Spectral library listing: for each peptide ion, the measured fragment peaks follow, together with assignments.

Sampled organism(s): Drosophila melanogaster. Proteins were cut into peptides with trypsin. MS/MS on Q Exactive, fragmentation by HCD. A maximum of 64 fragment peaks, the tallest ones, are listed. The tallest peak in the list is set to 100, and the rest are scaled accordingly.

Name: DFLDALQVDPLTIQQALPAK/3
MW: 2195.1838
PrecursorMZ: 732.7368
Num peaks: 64
101.07 25 imm. Q
102.06 16
110.07 26
120.08 100 imm. F
129.07 7
129.10 31 y1-H2O
130.07 14
130.09 12 y1-NH3
136.08 43
141.10 16
147.11 32 y1
159.09 41
169.10 16
173.13 6
175.09 15
175.12 11
183.11 12
183.15 52
187.11 6
187.14 21
197.13 12
200.14 7 y2-H2O
201.12 25 y2-NH3
202.08 12
207.10 18
211.14 43
215.14 16
218.15 12 y2
228.13 12
229.12 10
235.11 86 a2
242.15 16
251.15 19
263.10 45 b2
280.16 6
294.18 23 internal PLT-H2O
300.15 19 internal LDA
306.16 6
312.19 32 internal PLT
315.20 77 y3
328.16 6 internal QQA
373.19 6
376.19 12 b3
398.22 13
399.22 15
403.18 12
417.24 28
428.29 13 y4
436.23 11
441.25 12 internal IQQA
491.21 11 b4
507.26 15
562.25 19 b5
627.38 12 y6
675.33 17 b6
676.32 25
755.43 13
761.45 12
868.51 13
927.45 16
969.57 21 y9
977.46 7
1048.50 30
1179.71 12 y11
Probability: 99%

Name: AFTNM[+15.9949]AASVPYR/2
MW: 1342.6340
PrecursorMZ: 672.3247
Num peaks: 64
101.07 32
102.06 27
110.07 48
115.09 15
120.08 100 imm. F
129.07 19
129.10 92
130.09 22
130.10 13
136.08 97 imm. Y
143.08 18
143.12 20
147.11 46
155.08 14
158.09 14 y1-NH3
159.08 14
169.13 14
171.08 14
171.15 28
173.13 34
175.12 82 y1
187.14 12
191.12 43 a2
197.13 26
198.09 15
199.14 19
200.14 14
201.12 28
213.16 13
215.14 66
216.10 20
219.11 29 b2
226.12 14
228.13 15
234.12 38
235.11 17
235.14 12
242.15 12
243.13 17
244.17 13
256.16 14
258.14 23 internal ASV
262.12 22
303.18 12
319.11 12
327.20 17
341.22 17
351.17 14
418.21 24 y3-NH3
435.23 71 y3
472.29 15
534.30 17 y4
621.34 42 y5
634.35 13
644.30 23
674.38 12
692.38 48 y6
763.41 60 y7
846.45 25 y8-CH4SO
887.46 21
960.49 16 y9-CH4SO
1043.53 13
1061.53 12 y10-CH4SO
1144.60 19
Probability: 99%

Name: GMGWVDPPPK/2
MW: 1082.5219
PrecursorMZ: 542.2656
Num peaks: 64
101.07 4
102.06 4
104.05 4 imm. M
110.07 12
113.07 42
115.09 3
120.08 24
126.05 6
129.10 18 y1-H2O
130.07 3
130.09 6 y1-NH3
132.08 6
136.08 30
141.07 3
143.08 5
147.11 11 y1
150.06 4
157.13 4
159.08 3
159.09 20 imm. W
161.07 20 a2
166.09 2
171.11 4
173.13 3
175.12 10
182.09 5
183.15 3
187.09 4
187.14 3
189.07 8 b2
195.11 7
197.13 2
199.18 3
201.12 5
207.11 3
210.09 6
211.14 3
216.11 12
226.15 4 y2-H2O
231.11 4
235.14 11
237.12 3
244.11 15
244.16 16 y2
246.09 3 b3
249.16 3
263.14 3
284.20 3
288.13 2
309.16 3
310.18 3
341.22 32 y3
402.23 3
404.17 4
438.27 100 y4
445.25 2
477.23 2
558.33 4
566.29 3
614.32 3
667.34 3
721.40 2
822.44 9
895.47 3 y8
Probability: 99%